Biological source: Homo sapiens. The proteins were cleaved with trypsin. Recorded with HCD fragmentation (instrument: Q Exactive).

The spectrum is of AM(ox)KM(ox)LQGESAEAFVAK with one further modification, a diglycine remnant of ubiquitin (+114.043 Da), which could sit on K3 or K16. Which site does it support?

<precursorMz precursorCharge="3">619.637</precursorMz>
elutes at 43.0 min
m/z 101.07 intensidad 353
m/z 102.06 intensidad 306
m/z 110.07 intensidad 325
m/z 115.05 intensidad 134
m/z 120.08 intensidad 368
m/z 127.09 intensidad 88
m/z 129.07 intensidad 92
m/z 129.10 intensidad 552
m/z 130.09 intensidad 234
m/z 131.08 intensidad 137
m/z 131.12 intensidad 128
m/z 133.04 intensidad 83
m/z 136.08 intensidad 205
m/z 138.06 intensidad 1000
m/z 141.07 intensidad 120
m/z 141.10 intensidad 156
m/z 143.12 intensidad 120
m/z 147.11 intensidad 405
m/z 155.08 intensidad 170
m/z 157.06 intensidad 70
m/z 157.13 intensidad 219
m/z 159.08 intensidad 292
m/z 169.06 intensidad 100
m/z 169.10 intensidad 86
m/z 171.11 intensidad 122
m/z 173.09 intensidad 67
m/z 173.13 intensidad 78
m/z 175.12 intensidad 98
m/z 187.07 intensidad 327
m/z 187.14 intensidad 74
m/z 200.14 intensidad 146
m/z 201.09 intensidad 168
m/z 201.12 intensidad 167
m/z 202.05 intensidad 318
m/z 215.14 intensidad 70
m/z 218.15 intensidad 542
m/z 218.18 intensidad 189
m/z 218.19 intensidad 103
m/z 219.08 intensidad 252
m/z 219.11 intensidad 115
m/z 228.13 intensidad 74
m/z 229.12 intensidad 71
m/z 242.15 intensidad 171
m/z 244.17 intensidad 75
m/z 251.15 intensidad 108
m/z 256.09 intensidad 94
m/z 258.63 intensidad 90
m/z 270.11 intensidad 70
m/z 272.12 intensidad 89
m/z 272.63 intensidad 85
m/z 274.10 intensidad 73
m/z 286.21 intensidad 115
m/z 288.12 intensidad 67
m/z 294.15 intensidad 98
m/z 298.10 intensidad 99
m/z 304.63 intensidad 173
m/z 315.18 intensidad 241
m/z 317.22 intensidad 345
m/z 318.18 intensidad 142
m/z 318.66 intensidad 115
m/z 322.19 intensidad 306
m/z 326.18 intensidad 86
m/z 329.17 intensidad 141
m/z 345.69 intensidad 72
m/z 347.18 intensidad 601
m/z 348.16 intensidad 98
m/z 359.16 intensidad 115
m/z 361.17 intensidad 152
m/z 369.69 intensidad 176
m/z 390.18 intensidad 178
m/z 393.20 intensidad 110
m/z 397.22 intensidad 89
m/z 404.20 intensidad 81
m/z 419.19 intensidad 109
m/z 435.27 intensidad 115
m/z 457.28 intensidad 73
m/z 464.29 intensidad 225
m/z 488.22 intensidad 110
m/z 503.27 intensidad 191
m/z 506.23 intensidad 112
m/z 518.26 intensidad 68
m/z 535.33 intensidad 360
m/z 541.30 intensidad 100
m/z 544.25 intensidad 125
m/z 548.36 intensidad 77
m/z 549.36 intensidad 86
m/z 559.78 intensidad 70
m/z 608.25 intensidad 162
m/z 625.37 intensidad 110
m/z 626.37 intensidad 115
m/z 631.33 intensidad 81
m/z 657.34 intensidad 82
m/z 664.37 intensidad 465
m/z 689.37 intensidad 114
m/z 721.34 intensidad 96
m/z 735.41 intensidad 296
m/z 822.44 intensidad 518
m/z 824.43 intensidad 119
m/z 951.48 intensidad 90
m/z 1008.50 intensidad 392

There is a fit between y(2) at 218.15, y(6) at 664.37 and y(8) at 822.44 and K3, and none between y(2) at 218.15, y(6) at 664.37 and y(8) at 822.44 and K16. site: K3 | peptide: AM(ox)K(gg)M(ox)LQGESAEAFVAK.

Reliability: 0.99
Explained peaks: y(1)-H2O = 129.10, y(2) = 218.15, y(8) = 822.44, y(6) = 664.37, y(1) = 147.11, y(10) = 1008.50, Imm-F = 120.08, y(5) = 535.33, Imm-Q = 101.07, y(3) = 317.22, Imm-E = 102.06, y(7) = 735.41, b(2) = 219.08, y(1)-NH3 = 130.09, y(4) = 464.29, K(gg)M(ox)L internal = 503.27, b(4)(2+) = 304.63, b(2)-CH4SO = 155.08, y(2)-NH3 = 201.12, b(4) = 608.25, b(5)(2+) = 361.17, y(2)-H2O = 200.14, AFV internal = 318.18, b(4)-CH4SO = 544.25, SAEA internal = 359.16, AEAF internal = 419.19, EAF internal = 348.16, b(5) = 721.34, GES-H2O internal = 256.09, y(9) = 951.48, b(3)-CH4SO = 397.22, AEA internal = 272.12, b(5)-CH4SO = 657.34, K(gg)M(ox)LQ internal = 631.33, GES internal = 274.10, y(11)-H2O(2+) = 559.78, ESA-H2O internal = 270.11, ESA internal = 288.12